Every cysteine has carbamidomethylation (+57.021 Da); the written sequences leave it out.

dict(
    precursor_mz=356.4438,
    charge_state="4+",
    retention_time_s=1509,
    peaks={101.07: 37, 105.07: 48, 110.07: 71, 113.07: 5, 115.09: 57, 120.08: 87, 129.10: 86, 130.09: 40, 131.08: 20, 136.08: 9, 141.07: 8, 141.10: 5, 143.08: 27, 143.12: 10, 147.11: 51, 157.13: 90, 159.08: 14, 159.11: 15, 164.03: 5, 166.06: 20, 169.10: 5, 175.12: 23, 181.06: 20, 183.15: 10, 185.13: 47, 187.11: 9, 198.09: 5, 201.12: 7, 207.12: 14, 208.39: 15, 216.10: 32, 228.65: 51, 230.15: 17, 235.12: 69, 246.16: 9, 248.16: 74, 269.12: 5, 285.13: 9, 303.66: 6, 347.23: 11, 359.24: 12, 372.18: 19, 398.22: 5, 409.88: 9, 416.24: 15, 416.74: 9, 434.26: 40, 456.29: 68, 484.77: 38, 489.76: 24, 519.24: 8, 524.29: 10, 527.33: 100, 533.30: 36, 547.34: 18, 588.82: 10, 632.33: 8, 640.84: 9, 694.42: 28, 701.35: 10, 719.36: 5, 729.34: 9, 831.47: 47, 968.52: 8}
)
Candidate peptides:
1. AASQPHHFLSVTK (confident)
Modifications: none | Formula: C64H99N19O18 | Theoretical neutral mass: 1421.7415 Da | Matched intensity: 64% | Bonds covered: 10 of 12 | Precursor neutral mass: 1421.746 Da
Assigned peaks: 101.07 -> Q immonium | 110.07 -> H immonium | 115.09 -> a2 | 120.08 -> F immonium | 129.10 -> y1-H2O | 130.09 -> y1-NH3 | 131.08 -> internal AS-CO | 141.07 -> internal AS-H2O | 143.08 -> b2 | 147.11 -> y1 | 159.08 -> internal AS | 159.11 -> internal SV-CO | 169.10 -> internal SV-H2O | 187.11 -> internal SV | 198.09 -> internal SQ-H2O | 201.12 -> internal LS | 207.12 -> internal PH-CO | 216.10 -> internal SQ | 230.15 -> y2-H2O | 235.12 -> internal PH | 248.16 -> y2 | 285.13 -> internal HF | 347.23 -> y3 | 372.18 -> internal PHH | 398.22 -> internal HFL | 416.24 -> y7(2+) | 434.26 -> y4 | 484.77 -> y8(2+) | 519.24 -> internal PHHF | 524.29 -> y9-H2O(2+) | 533.30 -> y9(2+) | 547.34 -> y5 | 588.82 -> y10-NH3(2+) | 632.33 -> y11-NH3(2+) | 640.84 -> y11(2+) | 694.42 -> y6 | 701.35 -> a7 | 719.36 -> internal PHHFLS | 729.34 -> b7 | 831.47 -> y7 | 968.52 -> y8

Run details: Source species: Burkholderia sp. H5.7(2011). Sample conditions: strain: SRS-46; genome: SAMN08567954; material: cells; treatment: uranyl nitrate; dose: 1000 µM uranium; time: 1 day; medium: 4 M medium with 0.04% yeast extract. The proteins underwent trypsin digestion. Analysis was carried out on Q Exactive.